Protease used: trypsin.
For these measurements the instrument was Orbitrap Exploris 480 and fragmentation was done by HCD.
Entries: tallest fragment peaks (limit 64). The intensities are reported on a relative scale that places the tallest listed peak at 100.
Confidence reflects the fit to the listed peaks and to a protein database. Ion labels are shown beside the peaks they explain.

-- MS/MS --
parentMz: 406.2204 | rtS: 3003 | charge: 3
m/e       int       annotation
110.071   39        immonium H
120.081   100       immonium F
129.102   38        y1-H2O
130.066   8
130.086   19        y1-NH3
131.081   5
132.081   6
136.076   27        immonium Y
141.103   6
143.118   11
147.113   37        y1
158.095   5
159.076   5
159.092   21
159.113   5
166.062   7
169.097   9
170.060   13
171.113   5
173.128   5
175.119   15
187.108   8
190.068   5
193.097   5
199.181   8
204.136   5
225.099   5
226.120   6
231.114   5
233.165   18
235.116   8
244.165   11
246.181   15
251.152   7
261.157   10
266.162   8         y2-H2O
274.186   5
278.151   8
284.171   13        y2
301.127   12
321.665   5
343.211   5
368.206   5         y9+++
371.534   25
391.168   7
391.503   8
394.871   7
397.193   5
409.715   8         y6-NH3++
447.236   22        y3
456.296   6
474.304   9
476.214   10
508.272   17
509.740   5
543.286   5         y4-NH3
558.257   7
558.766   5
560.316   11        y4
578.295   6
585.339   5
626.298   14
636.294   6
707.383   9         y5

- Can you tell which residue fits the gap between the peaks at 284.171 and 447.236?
  With a residue mass of 163.063, tyrosine (Y) matches the gap of 163.065.

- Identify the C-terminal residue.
  K = lysine.

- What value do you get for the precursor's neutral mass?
  The value is 1215.639 Da, the product of (m/z − 1.00728) and 3.

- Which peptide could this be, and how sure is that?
  NPAVQFLYHK
ID confidence: 99%